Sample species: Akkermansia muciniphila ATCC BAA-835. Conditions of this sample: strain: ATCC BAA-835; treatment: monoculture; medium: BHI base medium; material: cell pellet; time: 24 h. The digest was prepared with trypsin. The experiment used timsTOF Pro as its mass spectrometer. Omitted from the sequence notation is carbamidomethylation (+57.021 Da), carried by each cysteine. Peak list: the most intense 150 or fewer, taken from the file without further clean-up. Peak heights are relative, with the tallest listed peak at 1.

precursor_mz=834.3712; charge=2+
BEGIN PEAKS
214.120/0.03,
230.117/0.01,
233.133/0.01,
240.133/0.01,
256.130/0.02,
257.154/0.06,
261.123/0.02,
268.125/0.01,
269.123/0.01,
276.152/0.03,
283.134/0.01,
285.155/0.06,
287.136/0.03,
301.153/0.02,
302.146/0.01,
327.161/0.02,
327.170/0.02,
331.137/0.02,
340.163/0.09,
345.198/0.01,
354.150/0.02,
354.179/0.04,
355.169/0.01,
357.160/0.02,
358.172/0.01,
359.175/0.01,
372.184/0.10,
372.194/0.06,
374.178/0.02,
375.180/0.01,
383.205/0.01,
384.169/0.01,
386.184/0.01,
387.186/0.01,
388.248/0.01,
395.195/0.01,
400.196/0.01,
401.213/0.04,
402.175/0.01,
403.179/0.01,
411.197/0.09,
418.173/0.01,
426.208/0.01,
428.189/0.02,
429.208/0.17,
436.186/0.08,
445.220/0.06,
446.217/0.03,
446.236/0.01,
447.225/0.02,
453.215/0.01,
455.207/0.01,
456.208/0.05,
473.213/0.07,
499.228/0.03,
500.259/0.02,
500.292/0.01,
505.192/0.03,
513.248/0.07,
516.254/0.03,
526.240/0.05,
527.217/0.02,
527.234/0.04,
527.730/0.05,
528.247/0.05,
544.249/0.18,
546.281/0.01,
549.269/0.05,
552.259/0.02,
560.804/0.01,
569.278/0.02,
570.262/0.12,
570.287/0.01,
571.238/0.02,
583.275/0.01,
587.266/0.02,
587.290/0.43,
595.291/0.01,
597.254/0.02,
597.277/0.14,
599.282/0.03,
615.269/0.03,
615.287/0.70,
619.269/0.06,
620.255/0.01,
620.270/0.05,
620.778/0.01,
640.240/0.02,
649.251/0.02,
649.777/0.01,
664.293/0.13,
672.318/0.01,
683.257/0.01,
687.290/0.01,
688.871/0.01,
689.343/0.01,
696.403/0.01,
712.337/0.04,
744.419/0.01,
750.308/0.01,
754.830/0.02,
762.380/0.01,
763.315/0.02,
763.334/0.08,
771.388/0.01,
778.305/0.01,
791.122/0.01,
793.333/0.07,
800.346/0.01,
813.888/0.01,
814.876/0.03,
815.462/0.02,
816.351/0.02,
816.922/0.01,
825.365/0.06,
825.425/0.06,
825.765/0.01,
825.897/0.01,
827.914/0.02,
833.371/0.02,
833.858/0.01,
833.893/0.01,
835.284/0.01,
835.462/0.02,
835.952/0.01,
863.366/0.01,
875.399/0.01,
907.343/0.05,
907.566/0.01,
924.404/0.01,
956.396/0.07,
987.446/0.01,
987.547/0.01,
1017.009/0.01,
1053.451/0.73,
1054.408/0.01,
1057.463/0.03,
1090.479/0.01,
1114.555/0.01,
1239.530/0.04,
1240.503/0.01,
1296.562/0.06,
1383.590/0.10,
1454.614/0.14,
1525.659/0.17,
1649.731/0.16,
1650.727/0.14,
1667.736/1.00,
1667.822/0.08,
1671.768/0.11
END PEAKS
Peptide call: AAAASGWPYEDLCEK
Match confidence: 99%
Close rivals: none in contention
Mass error: -1.1 ppm
Explained intensity: 63%
Bonds covered: 12 of 14
Neutral mass: 1666.728 Da
Assignments: b(3) at 214.120; internal PY at 261.123; y(2) at 276.152; b(4) at 285.155; internal AASG at 287.136; internal SGW at 331.137; b(5)-H2O at 354.179; b(5) at 372.184; a(6) at 401.213; internal ASGW at 402.175; b(6)-H2O at 411.197; y(3)-H2O at 418.173; internal SGWP at 428.189; b(6) at 429.208; y(3) at 436.186; internal PYED at 505.192; y(8)(2+) at 527.234; y(4) at 549.269; a(7) at 587.290; b(7)-H2O at 597.277; b(7) at 615.287; y(5) at 664.293; b(8) at 712.337; y(13)-NH3(2+) at 754.830; y(13)(2+) at 763.334; internal PYEDLC at 778.305; y(6) at 793.333; parent-H2O(2+) at 825.365; b(9) at 875.399; y(7) at 956.396; y(8) at 1053.451; y(9) at 1239.530; y(10) at 1296.562; y(11) at 1383.590; y(12) at 1454.614; y(13) at 1525.659; parent at 1667.736